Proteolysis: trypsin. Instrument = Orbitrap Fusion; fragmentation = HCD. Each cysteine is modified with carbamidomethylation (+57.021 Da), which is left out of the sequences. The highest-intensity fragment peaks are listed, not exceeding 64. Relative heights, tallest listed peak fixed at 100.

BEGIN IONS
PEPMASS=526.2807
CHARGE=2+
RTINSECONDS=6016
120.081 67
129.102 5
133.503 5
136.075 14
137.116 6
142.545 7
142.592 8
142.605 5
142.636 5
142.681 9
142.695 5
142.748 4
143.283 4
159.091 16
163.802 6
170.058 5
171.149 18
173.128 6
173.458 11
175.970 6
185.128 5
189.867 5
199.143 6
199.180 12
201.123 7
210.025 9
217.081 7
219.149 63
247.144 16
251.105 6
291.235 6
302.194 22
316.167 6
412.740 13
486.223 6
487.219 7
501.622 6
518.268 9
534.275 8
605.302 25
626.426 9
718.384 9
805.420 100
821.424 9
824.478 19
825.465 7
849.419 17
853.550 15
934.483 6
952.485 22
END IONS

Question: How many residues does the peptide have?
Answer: Residues: 9.

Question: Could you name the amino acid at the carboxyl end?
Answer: Lysine (K).

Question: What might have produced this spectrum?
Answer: VFSLSSEFK(+8)
Probability correct: 0.99
Other candidates: none

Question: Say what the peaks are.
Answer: y2 (302.194) | y4 (518.268) | y5 (605.302) | y6 (718.384) | y7 (805.420) | y8 (952.485) | b2 (247.144) | y1-H2O (137.116) | y8-H2O (934.483) | b3-H2O (316.167) | a2 (219.149) | internal SL-CO (173.128) | internal SL (201.123) | internal SE (217.081) | imm(F) (120.081)

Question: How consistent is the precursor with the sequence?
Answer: Calculation gives m/z 526.2811, hence an error of -0.8 ppm.

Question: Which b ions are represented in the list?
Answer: b2.